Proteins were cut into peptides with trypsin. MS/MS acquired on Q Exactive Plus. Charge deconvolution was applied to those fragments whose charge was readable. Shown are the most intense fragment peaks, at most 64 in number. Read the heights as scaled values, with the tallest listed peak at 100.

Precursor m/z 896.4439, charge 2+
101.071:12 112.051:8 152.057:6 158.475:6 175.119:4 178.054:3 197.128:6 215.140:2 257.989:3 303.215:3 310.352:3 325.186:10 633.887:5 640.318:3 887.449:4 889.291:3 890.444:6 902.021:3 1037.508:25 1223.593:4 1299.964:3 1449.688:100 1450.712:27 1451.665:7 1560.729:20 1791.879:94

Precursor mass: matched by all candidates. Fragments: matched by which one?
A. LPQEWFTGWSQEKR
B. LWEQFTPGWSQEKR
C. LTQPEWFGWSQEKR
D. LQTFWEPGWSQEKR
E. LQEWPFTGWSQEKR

Answer: C (LTQPEWFGWSQEKR). The matched b and y ions number 3 for A, 3 for B, 7 for C, 4 for D and 3 for E.

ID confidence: 99%
Peak annotations:
101.071	imm Q
175.119	y_1
197.128	b_2-H2O
215.140	b_2
303.215	y_2
325.186	b_3-H2O
887.449	p-H2O++
890.444	y_7
1037.508	y_8
1223.593	y_9
1449.688	y_11
1560.729	y_12-NH3
1791.879	p